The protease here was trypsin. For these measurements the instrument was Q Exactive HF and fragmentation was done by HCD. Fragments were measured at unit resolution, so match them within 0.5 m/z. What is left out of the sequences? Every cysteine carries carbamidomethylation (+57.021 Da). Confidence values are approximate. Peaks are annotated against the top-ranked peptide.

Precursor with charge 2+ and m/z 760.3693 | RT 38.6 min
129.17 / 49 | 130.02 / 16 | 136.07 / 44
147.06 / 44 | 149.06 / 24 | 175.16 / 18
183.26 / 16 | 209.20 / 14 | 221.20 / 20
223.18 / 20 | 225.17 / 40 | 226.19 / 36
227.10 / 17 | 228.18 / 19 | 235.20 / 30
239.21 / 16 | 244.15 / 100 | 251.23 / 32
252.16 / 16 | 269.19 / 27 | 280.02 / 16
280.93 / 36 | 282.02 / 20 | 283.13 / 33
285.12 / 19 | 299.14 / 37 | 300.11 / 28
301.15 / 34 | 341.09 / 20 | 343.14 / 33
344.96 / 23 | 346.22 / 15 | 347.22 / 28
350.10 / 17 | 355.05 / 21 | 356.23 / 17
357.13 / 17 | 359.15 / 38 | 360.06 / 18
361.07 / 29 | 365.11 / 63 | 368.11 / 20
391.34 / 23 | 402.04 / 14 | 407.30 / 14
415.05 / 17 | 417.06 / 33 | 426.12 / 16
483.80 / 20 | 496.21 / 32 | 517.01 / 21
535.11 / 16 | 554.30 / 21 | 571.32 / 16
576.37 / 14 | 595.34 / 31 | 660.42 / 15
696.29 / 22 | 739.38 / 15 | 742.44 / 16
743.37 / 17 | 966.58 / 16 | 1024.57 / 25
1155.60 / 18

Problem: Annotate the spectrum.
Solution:
- y1-H2O, 129.17
- immonium Y, 136.07
- y1, 147.06
- b2, 228.18
- y2, 244.15
- b3-H2O, 347.22
- b3, 365.11
- y3, 391.34
- b4, 496.21
- y4, 554.30
- b5, 595.34
- b8, 966.58
- y8, 1024.57
- y9, 1155.60

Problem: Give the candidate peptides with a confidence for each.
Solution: LNHMVQQDYFPK
Probability: 99%

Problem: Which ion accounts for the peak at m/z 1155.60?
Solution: The peak at m/z 1155.60 comes from y9, that is, the last 9 residues (MVQQDYFPK), charge 1+.